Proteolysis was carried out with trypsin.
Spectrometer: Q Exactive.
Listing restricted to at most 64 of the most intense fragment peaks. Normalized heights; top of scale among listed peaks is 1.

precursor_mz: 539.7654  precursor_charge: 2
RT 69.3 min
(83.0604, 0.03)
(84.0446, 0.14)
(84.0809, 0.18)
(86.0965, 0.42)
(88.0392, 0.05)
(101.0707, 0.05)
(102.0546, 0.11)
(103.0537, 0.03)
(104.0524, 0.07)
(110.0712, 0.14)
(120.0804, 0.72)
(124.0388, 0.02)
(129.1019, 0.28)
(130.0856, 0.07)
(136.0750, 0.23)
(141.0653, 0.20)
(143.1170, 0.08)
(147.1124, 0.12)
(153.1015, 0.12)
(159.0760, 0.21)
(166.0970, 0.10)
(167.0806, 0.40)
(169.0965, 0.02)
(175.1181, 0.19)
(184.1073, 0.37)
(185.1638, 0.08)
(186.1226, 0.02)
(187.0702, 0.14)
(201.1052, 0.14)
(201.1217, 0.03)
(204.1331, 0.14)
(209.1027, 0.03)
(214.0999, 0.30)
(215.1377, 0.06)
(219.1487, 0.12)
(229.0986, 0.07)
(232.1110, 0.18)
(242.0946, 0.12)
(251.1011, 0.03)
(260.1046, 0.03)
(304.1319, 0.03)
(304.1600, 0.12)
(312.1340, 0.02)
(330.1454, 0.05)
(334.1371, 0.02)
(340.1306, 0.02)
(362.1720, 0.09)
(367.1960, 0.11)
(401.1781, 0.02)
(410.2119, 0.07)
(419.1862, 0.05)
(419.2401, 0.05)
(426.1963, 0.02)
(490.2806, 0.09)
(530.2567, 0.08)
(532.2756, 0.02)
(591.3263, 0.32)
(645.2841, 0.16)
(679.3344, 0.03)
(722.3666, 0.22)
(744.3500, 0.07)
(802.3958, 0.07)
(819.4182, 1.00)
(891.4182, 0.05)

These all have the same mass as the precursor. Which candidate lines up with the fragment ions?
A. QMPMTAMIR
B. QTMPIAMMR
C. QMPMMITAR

Result: A, QMPMTAMIR. A count of matched b and y ions gives 8 for A, 1 for B and 6 for C.

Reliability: 99%
Fragment ions: 175.1181 [y1], 419.2401 [y3], 490.2806 [y4], 591.3263 [y5], 722.3666 [y6], 819.4182 [y7], 410.2119 [y7^2], 260.1046 [b2], 802.3958 [y7-NH3], 242.0946 [b2-H2O], 340.1306 [b3-NH3], 101.0707 [a1], 232.1110 [a2], 304.1319 [internal MTA], 312.1340 [internal PMT-H2O], 330.1454 [internal PMT], 84.0446 [imm. Q-NH3], 86.0965 [imm. L/I], 104.0524 [imm. M]